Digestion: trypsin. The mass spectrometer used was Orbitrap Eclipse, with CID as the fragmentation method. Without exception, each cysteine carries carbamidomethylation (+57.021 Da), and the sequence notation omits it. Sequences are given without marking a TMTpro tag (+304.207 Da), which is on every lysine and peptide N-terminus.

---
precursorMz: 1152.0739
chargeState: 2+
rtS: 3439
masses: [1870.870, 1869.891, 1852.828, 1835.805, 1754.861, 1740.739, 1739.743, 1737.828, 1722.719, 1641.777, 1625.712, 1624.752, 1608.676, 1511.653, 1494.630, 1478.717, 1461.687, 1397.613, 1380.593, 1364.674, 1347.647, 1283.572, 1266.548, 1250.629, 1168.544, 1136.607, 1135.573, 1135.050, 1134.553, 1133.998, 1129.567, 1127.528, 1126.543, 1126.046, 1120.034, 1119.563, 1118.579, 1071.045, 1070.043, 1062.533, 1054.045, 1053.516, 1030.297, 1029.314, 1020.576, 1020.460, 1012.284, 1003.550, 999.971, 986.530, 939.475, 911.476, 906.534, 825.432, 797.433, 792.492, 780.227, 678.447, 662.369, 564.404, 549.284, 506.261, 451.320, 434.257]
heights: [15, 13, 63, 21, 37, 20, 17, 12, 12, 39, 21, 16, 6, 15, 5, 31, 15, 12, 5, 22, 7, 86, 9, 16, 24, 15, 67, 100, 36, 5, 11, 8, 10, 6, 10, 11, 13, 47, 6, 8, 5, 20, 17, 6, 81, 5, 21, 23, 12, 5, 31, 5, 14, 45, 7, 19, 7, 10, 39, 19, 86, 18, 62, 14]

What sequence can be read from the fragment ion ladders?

Converting the precursor at m/z 1152.0739 (2+) to neutral mass gives 2302.133 Da.

y series (read from the C-terminus; start 19.018, water plus a proton):
y1 451.320: +432.302 = K(+304.21)
y2 564.404: +113.084 = L/I
y3 678.447: +114.043 = N
y4 792.492: +114.045 = N
y5 906.534: +114.042 = N
y6 1020.576: +114.042 = N
y8 1250.629: +230.053 = a gap consistent with D + D
y9 1364.674: +114.045 = N
y10 1478.717: +114.043 = N
y11 1641.777: +163.060 = Y
y12 1754.861: +113.084 = L/I
y13 1869.891: +115.030 = D
From the final y ion to the whole peptide (MH+): 433.25 = E with the terminal +304.21

b-ion series, N-terminus onward, starting at 1.007 (a proton):
b1 434.257: +433.250 = E with the terminal +304.21
b2 549.284: +115.027 = D
b3 662.369: +113.085 = L/I
b4 825.432: +163.063 = Y
b5 939.475: +114.043 = N
b6 1053.516: +114.041 = N
b7 1168.544: +115.028 = D
b8 1283.572: +115.028 = D
b9 1397.613: +114.041 = N
b10 1511.653: +114.040 = N
b11 1625.712: +114.059 = N
b12 1739.743: +114.031 = N
b13 1852.828: +113.085 = L/I
Between the last b ion and the whole peptide (MH+ - H2O): 432.30 = K(+304.21)

The matched peptide is EDIYNNDDNNNNIK, calculated mass 2302.132 Da. The mass differences alone cannot distinguish L from I.

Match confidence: 99%
Peak annotations: {"b_8+": 1283.572, "b_2+": 549.284, "y_6+": 1020.576, "b_13+": 1852.828, "y_1+": 451.320, "b_4+": 825.432, "y_11+": 1641.777, "b_3+": 662.369, "y_12+": 1754.861, "b_5+": 939.475, "y_10+": 1478.717, "b_7+": 1168.544, "y_6-NH3+": 1003.550, "y_9+": 1364.674, "b_13-NH3+": 1835.805, "b_11+": 1625.712, "b_6+": 1053.516, "b_12+ M+1": 1740.739, "y_2+": 564.404, "y_4+": 792.492, "b_12+": 1739.743, "y_8+": 1250.629, "y_11-NH3+": 1624.752, "b_10+": 1511.653, "y_10-NH3+": 1461.687, "y_5+": 906.534, "b_1+": 434.257, "y_13+": 1869.891, "y_7-NH3+": 1118.579, "b_12-NH3+": 1722.719, "y_12-NH3+": 1737.828, "b_9+": 1397.613, "y_3+": 678.447, "b_8-NH3+": 1266.548, "y_9-NH3+": 1347.647, "a_4+": 797.433, "b_11-NH3+": 1608.676, "b_9-NH3+": 1380.593, "b_10-NH3+": 1494.630, "a_5+": 911.476}